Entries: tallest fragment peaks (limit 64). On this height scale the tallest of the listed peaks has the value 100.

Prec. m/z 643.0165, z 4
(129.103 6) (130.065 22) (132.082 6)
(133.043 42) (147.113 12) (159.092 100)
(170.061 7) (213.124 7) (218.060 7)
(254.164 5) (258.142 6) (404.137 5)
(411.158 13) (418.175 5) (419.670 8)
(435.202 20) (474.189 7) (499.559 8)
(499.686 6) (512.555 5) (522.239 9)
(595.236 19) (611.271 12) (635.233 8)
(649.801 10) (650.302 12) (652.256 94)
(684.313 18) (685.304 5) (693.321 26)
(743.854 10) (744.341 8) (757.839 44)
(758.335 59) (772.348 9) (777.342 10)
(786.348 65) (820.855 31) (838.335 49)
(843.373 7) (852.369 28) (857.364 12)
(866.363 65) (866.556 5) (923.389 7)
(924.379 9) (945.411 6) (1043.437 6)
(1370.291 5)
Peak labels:
y1-18: 129.10
Imm-C(cam): 133.04
y1: 147.11
Imm-W: 159.09
int. GC[Carbamidomethyl]: 218.06
b2: 254.16
y2-17: 258.14
int. GC[Carbamidomethyl]W: 404.14
y6-17^2: 411.16
y3-17: 418.18
y6^2: 419.67
y3: 435.20
y7^2: 499.69
b9^2: 522.24
y4: 595.24
y5-17: 635.23
b12^2: 649.80
b12^2 iso1: 650.30
y5: 652.26
b13-18^2: 684.31
b13^2: 693.32
b14^2: 757.84
b7: 758.34
b15-18^2: 777.34
b15^2: 786.35
y6: 838.34
b16-18^2: 857.36
b16^2: 866.36
Call: RPAC[Carbamidomethyl]ASDERPTGSEGC[Carbamidomethyl]WGC[Carbamidomethyl]C[Carbamidomethyl]QK, probability 0.99
Mods: carbamidomethylation on C4, carbamidomethylation on C16, carbamidomethylation on C19 and carbamidomethylation on C20
Formula: C100H157N35O37S4
Calculated mass: 2568.0362 Da
Precursor mass error: +0.3 ppm
Bonds covered: 12 of 21
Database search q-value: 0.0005
Species: Aspergillus oryzae
Neutral mass: 2568.037 Da
Peptide ends: one end was not made by the enzyme
Residues the ladder does not order: R1-P2, A3-D7, E8-R9, P10-G12, C20-Q21

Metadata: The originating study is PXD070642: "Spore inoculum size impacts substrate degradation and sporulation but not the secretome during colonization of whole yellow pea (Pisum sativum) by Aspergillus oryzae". The study's record names Lathyrus oleraceus and Aspergillus oryzae RIB40. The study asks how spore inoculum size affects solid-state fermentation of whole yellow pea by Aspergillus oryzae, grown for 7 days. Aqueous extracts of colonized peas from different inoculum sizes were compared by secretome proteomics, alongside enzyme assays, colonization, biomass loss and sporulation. Recorded for this sample: material: aqueous extract of colonized pea; time: 7 days; medium: whole yellow pea (solid-state fermentation). The protease used was trypsin. MS used: Orbitrap Exploris 480.